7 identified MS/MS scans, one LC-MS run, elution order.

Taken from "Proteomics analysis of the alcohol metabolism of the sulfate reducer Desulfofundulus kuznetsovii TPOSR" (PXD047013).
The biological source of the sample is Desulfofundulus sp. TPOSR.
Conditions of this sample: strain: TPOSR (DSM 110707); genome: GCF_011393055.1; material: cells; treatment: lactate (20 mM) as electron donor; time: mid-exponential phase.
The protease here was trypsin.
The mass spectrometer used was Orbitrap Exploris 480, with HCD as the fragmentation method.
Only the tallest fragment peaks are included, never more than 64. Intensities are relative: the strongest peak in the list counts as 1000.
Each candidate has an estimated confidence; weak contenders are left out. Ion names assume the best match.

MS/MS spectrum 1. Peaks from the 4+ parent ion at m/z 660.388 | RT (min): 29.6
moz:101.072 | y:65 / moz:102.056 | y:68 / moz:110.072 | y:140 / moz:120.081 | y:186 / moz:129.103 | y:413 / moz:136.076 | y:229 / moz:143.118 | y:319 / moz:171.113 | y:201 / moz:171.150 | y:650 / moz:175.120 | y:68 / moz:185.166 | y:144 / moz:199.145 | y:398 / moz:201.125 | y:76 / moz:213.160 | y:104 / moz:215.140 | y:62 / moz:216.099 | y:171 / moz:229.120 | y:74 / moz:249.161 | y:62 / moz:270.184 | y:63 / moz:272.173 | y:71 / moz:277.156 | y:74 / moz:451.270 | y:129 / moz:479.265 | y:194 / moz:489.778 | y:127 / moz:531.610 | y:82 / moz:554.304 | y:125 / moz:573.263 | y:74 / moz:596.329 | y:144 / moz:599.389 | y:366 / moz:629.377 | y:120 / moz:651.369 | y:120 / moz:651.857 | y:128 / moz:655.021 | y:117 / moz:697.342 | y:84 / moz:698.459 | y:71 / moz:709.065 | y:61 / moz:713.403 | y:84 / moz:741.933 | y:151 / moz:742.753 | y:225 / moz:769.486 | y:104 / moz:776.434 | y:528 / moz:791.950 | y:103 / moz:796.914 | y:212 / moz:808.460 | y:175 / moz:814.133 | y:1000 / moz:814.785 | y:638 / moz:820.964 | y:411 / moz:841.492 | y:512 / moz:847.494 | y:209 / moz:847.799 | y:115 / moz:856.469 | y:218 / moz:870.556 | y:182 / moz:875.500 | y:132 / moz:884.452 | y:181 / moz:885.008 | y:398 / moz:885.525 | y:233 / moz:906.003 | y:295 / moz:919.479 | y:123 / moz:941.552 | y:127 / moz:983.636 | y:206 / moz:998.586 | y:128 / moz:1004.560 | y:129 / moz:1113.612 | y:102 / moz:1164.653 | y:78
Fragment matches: 175.120 [y_1 +R], 272.173 [y_2 +P], 741.933 [y_13++], 820.964 [y_15++ +GT], 885.008 [y_16++ +K], 941.552 [y_17++ +I], 709.065 [y_19+++ +EN], 1113.612 [y_20++ +T], 742.753 [y_20+++], 776.434 [y_21+++ +T], 814.133 [y_22+++ +L], 199.145 [b_2 +VV], 998.586 [b_9], 171.150 [a_2], 102.056 [immonium E], 136.076 [immonium Y]
Peptide matches:
1. VVLTTENIKGTPERLPITYAGLPR, probability 90%
Theoretical neutral mass: 2637.4854 Da; Explained intensity: 37%; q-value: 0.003
Apparently also in the isolation window: AVVEENENILTAVPGIGKK (3+), giving 171.113 [b_2], 270.184 [b_3], 599.389 [y_6], 698.459 [y_7], 983.636 [y_10]

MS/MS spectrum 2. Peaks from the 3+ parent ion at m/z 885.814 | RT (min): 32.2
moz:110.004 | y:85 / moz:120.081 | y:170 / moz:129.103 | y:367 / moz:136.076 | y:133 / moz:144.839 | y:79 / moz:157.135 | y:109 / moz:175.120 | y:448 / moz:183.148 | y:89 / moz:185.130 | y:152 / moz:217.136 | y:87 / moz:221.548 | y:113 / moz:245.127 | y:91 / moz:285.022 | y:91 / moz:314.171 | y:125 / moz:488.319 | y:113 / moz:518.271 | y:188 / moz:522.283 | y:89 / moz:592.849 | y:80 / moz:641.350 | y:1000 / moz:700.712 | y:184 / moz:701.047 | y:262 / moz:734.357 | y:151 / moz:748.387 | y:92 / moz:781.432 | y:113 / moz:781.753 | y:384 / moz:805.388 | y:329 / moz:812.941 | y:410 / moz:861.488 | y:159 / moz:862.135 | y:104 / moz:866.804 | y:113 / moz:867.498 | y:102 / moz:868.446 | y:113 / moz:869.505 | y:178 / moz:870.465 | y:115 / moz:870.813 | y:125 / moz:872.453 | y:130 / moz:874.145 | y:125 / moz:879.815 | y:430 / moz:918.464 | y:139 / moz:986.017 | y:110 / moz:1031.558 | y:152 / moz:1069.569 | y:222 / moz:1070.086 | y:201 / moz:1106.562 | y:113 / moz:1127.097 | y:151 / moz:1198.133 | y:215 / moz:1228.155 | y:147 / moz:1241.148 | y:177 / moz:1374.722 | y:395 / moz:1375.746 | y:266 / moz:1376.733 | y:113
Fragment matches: 175.120 [y_1 +R], 518.271 [y_5], 734.357 [y_7 +SE], 805.388 [y_8 +A], 918.464 [y_9 +I], 1031.558 [y_10 +L], 1374.722 [y_13 +TLE], 862.135 [y_23+++], 185.130 [b_2 +AI], 314.171 [b_3 +E], 641.350 [b_11++], 812.941 [b_14++ +TLE], 1069.569 [b_19++], 1241.148 [b_23++], 245.127 [y_2-NH3], 1106.562 [y_20-NH3++], 157.135 [a_2], 879.815 [precursor-H2O+++]
Peptide matches:
1. AIELELGRQRDTLELIASENAASR, probability 90%
Theoretical neutral mass: 2654.3988 Da; Explained intensity: 49%; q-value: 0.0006

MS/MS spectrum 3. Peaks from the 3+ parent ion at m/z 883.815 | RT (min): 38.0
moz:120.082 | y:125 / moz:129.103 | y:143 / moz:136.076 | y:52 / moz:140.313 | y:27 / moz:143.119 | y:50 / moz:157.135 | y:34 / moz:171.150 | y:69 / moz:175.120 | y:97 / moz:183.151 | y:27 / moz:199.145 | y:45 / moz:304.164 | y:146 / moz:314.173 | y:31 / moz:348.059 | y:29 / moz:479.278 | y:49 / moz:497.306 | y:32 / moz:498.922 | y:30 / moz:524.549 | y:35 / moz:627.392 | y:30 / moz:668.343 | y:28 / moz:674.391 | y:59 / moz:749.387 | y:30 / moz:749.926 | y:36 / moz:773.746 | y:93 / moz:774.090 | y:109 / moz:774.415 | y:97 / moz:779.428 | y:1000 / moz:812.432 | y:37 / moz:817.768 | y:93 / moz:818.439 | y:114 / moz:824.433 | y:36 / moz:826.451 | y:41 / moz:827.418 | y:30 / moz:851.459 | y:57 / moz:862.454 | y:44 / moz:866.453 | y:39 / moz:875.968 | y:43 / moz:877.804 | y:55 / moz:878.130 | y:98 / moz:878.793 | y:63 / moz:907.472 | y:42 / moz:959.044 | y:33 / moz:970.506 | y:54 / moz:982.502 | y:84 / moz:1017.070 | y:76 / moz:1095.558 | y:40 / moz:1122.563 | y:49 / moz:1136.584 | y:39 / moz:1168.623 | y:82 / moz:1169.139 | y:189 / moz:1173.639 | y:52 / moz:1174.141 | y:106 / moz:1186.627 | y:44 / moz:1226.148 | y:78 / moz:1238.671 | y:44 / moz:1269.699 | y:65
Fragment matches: 175.120 [y_1 +R], 304.164 [y_2 +E], 479.278 [y_8++], 1168.623 [y_21++], 779.428 [y_21+++], 1226.148 [y_22++ +D], 817.768 [y_22+++], 199.145 [b_2 +VV], 314.173 [b_3 +D], 1017.070 [b_19++], 1173.639 [b_22++ +LAE], 171.150 [a_2], 877.804 [precursor-H2O+++], 878.130 [precursor-NH3+++], 1174.141 [b_22++ isotope]
Peptide matches:
1. VVDPSGNQLGIMPVREALRLAEER, probability 90%
Theoretical neutral mass: 2648.4068 Da; Explained intensity: 48%; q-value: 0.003

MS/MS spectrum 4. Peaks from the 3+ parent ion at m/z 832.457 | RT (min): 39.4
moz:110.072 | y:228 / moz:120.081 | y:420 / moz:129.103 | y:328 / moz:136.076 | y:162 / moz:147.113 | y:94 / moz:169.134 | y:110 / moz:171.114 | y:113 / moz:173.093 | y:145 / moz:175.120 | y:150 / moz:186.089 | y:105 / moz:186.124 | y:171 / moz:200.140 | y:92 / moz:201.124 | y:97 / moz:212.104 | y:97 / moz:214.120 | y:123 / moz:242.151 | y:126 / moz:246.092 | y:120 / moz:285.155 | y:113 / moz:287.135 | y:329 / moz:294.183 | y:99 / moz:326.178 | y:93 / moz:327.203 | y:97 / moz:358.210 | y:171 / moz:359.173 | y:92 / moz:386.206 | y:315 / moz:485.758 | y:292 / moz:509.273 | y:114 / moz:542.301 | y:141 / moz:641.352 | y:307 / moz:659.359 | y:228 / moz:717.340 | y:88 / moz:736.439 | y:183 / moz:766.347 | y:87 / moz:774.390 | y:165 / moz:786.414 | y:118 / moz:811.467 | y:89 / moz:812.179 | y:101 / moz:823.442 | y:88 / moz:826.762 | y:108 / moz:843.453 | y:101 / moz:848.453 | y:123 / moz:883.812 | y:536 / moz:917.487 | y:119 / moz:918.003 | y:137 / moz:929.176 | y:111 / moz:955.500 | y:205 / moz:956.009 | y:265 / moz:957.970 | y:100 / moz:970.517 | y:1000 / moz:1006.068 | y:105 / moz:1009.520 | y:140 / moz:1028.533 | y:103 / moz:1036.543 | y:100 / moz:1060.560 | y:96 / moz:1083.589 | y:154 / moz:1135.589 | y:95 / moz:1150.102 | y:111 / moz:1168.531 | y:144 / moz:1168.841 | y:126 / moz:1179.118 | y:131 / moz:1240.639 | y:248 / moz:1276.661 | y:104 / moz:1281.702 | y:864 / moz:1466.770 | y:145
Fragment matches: 175.120 [y_1 +R], 659.359 [y_5], 774.390 [y_6 +D], 970.517 [y_8 +PV], 485.758 [y_8++], 1083.589 [y_9 +L], 542.301 [y_9++], 1281.702 [y_11 +PT], 641.352 [y_11++], 1466.770 [y_13 +GQ], 173.093 [b_2 +TA], 287.135 [b_3 +N], 386.206 [b_4 +V], 811.467 [b_8], 358.210 [a_4], 826.762 [precursor-NH3+++], 171.114 [VA internal], 186.089 [AN internal], 186.124 [NV-CO internal], 214.120 [NV internal], 285.155 [ANV internal], 327.203 [VLN internal], 110.072 [immonium H], 120.081 [immonium F]
Peptide matches:
1. TANVVLNVAFGQPTLPVDTHVFR, probability 99%
Theoretical neutral mass: 2494.3332 Da; Explained intensity: 52%; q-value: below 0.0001

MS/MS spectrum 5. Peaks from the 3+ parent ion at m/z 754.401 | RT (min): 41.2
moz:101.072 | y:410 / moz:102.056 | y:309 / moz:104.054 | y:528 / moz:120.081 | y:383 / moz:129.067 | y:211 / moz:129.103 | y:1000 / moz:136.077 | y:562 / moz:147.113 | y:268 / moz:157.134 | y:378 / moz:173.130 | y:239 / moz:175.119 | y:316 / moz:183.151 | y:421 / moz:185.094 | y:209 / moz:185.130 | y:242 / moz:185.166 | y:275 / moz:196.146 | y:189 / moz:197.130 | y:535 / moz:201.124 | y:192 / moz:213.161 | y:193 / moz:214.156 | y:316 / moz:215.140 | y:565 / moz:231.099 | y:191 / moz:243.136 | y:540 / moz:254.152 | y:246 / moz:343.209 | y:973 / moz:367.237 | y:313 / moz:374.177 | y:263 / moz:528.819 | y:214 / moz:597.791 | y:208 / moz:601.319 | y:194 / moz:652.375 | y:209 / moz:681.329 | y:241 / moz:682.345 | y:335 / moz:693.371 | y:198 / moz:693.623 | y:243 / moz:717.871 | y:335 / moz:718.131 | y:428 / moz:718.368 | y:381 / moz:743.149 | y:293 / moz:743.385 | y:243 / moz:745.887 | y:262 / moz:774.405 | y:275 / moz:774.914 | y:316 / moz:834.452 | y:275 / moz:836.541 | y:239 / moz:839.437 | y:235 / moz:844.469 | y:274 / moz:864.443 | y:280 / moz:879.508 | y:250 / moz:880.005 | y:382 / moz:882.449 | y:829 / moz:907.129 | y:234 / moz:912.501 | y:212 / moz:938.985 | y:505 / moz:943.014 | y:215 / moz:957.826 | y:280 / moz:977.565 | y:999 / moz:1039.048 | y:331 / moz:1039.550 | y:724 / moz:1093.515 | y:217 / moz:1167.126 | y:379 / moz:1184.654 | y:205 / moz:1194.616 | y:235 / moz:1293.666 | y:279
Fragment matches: 175.119 [y_1 +R], 343.209 [y_3 +PA], 682.345 [y_12++], 717.871 [y_13++ +A], 774.405 [y_14++ +L], 882.449 [y_16++ +SE], 938.985 [y_17++ +L], 1039.048 [y_19++ +SL], 185.130 [b_2 +AL], 254.152 [b_3-H2O], 367.237 [b_4-H2O], 157.134 [a_2], 102.056 [immonium E], 120.081 [immonium F], 136.077 [immonium Y], 718.368 [y_13++ isotope], 774.914 [y_14++ isotope], 1039.550 [y_19++ isotope]
Peptide matches:
1. ALSLLSELAYGTPPSFRDPAR, probability 90%
Theoretical neutral mass: 2260.1852 Da; Explained intensity: 35%; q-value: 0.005

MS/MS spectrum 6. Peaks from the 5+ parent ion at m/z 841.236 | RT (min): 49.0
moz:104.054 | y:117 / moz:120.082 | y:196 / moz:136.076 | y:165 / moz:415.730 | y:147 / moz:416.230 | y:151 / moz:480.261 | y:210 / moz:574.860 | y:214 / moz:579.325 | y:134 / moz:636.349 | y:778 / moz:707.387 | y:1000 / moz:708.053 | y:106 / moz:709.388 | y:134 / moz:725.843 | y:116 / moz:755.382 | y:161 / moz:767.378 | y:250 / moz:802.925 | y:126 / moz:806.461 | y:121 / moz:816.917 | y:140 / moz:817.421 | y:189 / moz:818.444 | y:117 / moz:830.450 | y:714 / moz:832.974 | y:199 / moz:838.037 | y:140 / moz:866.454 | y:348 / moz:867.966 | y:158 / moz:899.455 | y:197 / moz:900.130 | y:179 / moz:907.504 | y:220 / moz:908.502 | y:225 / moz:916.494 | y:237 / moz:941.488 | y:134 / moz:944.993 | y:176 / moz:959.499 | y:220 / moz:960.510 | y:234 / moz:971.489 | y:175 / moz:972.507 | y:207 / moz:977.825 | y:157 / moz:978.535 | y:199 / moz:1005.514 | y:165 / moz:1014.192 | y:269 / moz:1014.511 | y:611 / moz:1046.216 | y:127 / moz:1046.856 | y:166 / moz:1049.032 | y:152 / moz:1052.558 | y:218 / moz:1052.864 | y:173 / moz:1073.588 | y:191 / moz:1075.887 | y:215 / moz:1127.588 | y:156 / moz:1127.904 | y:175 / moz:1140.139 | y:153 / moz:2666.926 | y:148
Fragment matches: 480.261 [y_4], 579.325 [y_5 +V], 636.349 [y_6 +G], 707.387 [y_7 +A], 806.461 [y_8 +V], 907.504 [y_9 +T], 978.535 [y_10 +A], 767.378 [b_15++], 816.917 [b_16++ +V], 866.454 [b_17++ +V], 899.455 [b_25+++], 971.489 [b_27+++ +SE], 960.510 [y_10-H2O], 120.082 [immonium F], 136.076 [immonium Y], 817.421 [b_16++ isotope], 908.502 [y_9 isotope]
Peptide matches:
1. AVADYLEAHHLAGQGVVVGYDNRFLSEQLAATVAGVFTGR, probability 90%
Theoretical neutral mass: 4201.1345 Da; Explained intensity: 41%; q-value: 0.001

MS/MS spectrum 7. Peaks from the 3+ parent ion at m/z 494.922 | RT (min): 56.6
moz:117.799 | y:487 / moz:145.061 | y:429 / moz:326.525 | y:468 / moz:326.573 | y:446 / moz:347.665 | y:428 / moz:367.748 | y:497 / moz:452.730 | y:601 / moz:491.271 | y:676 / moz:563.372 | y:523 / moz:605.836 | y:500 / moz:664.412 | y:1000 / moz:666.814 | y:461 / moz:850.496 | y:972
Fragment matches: 563.372 [y_4], 664.412 [y_5 +T], 850.496 [y_6 +W], 491.271 [y_7++ +M], 145.061 [b_2 +GS]
Peptide matches:
1. GSEDIMWTIKFR, probability 90%
Theoretical neutral mass: 1481.7337 Da; Explained intensity: 48%; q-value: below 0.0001